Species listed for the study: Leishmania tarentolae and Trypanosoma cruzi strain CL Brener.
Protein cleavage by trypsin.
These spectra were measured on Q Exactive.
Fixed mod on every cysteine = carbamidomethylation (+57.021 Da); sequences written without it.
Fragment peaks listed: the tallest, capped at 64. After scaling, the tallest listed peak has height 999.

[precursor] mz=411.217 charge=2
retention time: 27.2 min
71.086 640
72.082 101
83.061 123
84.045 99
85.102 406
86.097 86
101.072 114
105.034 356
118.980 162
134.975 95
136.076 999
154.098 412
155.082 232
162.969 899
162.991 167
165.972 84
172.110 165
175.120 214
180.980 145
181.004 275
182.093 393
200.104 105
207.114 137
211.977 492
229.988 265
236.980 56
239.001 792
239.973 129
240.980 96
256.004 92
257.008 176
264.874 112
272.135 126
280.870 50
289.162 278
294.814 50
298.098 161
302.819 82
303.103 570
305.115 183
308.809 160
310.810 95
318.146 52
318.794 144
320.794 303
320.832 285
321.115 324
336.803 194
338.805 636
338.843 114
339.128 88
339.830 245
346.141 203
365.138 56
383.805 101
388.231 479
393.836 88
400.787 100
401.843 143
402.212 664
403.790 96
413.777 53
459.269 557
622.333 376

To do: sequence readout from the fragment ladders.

A precursor at m/z 411.217 with charge 2+ means a neutral mass of 820.419 Da.

We read the y series from the C-terminus, starting from water plus a proton (19.018):
y1 175.120: +156.102 = R
y2 289.162: +114.042 = N
y3 388.231: +99.069 = V
y4 459.269: +71.038 = A
y5 622.333: +163.064 = Y
MH+ exceeds the last y ion by 199.09, corresponding to a gap that could be A + Q

Result: [199.09 Da]YAVNR, incomplete where a mass is shown.

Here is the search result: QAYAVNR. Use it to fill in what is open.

QA accounts for the 199.09 gap (calc. 199.096).
Total: 820.419 Da calculated, 820.419 Da from the precursor.

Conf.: confident, 98%
Fragment ions: 136.076 is Y immonium; 402.212 is precursor-H2O++; 459.269 is y4; 388.231 is y3; 182.093 is b2-H2O; 622.333 is y5; 289.162 is y2; 175.120 is y1; 346.141 is b3-NH3; 172.110 is a2; 272.135 is y2-NH3; 101.072 is a1; 200.104 is b2; 72.082 is V immonium; 84.045 is Q-NH3 immonium